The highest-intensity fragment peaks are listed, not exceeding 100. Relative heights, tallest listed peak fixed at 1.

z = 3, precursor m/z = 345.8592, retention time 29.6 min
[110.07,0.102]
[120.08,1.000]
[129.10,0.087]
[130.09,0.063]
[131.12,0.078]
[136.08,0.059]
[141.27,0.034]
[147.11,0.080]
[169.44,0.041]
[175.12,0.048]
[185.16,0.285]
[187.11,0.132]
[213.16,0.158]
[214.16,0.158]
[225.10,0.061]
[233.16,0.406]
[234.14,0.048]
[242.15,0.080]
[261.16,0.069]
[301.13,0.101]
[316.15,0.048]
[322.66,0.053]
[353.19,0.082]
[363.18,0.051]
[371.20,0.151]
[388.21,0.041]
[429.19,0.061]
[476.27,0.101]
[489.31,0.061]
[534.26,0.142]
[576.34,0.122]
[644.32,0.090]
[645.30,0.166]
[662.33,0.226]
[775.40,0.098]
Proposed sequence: LFLQYHSK, 99%
Modifications: none; Elemental formula: C50H74N12O12; Monoisotopic mass: 1034.5549 Da; Error: +0.8 ppm; Cleavages seen: 6 of 7; Protein match: Haloacid dehalogenase-like hydrolase domain-containing 5 (Hdhd5, Q91WM2); Taxon: Mus musculus
Fragment annotation: 147.11 = y1; 234.14 = y2; 371.20 = y3; 534.26 = y4; 662.33 = y5; 775.40 = y6; 388.21 = y6(2+); 261.16 = b2; 129.10 = y1-H2O; 130.09 = y1-NH3; 353.19 = y3-H2O; 644.32 = y5-H2O; 645.30 = y5-NH3; 322.66 = y5-H2O(2+); 233.16 = a2; 225.10 = internal HS; 242.15 = internal LQ; 301.13 = internal YH; 429.19 = internal QYH; 110.07 = Imm-H; 120.08 = Imm-F; 136.08 = Imm-Y

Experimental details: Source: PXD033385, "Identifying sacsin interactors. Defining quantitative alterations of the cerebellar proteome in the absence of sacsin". The study covers Homo sapiens and Mus musculus. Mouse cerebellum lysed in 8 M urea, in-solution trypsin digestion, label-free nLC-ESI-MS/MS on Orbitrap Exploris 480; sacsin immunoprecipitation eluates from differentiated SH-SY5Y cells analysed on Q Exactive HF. Sample conditions: strain: C57BL/6; material: cerebellum; genotype: Sacs knockout; extract: whole tissue lysate (8 M urea); method: Orbitrap Exploris 480. The proteins underwent trypsin digestion. The technique used to fragment the peptides was HCD.